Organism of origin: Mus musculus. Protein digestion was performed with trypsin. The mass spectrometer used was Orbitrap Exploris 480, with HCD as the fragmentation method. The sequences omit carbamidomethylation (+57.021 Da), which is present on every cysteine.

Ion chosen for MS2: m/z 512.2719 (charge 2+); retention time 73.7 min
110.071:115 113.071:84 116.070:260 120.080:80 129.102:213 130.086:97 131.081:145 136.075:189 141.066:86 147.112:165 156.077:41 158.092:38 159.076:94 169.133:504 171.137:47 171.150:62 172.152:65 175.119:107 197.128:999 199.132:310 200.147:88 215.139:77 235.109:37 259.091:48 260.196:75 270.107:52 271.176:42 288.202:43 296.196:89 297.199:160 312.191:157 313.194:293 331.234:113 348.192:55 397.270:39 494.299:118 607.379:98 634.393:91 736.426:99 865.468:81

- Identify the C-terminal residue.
  K, that is, lysine.

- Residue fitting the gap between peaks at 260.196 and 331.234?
  The observed gap, 71.038, agrees with the residue mass of alanine (A), 71.037.

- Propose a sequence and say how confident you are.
  GTEELYAIK (0.99)

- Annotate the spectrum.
  y1-H2O = 129.102, y1-NH3 = 130.086, a2 = 131.081, imm Y = 136.075, b2-H2O = 141.066, y1 = 147.112, b2 = 159.076, y2 = 260.196, b3-H2O = 270.107, y3 = 331.234, int. LYA = 348.192, y4 = 494.299, y5 = 607.379, y6 = 736.426, y7 = 865.468